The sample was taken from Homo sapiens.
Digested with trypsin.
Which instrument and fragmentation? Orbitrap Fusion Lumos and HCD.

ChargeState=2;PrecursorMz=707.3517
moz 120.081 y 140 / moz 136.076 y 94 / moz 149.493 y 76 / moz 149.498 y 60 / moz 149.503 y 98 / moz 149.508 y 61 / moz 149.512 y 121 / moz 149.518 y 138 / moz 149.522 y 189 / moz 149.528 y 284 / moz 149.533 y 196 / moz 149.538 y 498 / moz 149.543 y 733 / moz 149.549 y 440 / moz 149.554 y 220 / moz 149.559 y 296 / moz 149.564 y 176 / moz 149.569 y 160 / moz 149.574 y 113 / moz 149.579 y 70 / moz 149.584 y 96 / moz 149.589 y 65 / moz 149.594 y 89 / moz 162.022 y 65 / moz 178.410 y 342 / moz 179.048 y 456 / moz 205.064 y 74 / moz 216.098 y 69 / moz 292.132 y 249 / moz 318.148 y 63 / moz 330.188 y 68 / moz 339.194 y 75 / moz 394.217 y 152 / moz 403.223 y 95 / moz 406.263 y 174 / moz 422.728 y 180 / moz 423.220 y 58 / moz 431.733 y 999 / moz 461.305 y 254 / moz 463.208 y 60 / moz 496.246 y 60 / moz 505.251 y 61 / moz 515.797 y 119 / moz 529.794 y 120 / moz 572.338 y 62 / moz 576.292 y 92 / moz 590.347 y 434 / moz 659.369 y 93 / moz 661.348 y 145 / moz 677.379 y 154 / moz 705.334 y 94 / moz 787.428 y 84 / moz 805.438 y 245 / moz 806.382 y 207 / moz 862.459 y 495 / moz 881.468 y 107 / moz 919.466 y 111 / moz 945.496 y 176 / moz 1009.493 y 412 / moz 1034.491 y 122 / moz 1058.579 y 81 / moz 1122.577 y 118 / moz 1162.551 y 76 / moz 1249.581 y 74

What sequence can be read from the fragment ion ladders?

At charge 2+, a precursor m/z of 707.3517 gives a neutral mass of 1412.689 Da.

b-ion series, N-terminus onward, starting at 1.007 (a proton):
b? 461.305: +460.298 = possibly R, or G + V, after taking off the terminal +304.21
b? 590.347: +129.042 = E
b? 677.379: +87.032 = S
b? 805.438: +128.059 = Q
b? 862.459: +57.021 = G
b? 1009.493: +147.034 = M(+15.99)
b? 1122.577: +113.084 = L/I
Taking water and the last b ion from MH+ leaves 273.11 = possibly C(+57.02) + L/I, or S + W

Together the steps give {460.298}ESQGM[Oxidation]L{273.11}, with each open stretch written as its mass. Each L may be isoleucine.

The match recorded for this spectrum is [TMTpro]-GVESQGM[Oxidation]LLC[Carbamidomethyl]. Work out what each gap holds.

460.298 Da is [TMTpro]-GV, whose residues add up to 460.297.
273.11 Da is LC[Carbamidomethyl], whose residues add up to 273.115.
The whole peptide comes to 1412.696 Da, against 1412.689 measured.

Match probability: 0.90
Marked peaks: b6 at 862.459, y1 at 179.048, b3 at 590.347, b7 at 1009.493, b2 at 461.305, y2 at 292.132, b5 at 805.438, b7-CH4SO at 945.496, b4 at 677.379, b8 at 1122.577, b4-H2O at 659.369, b5-H2O at 787.428, b8-CH4SO at 1058.579, GM[Oxidation]L internal at 318.148, b3-H2O at 572.338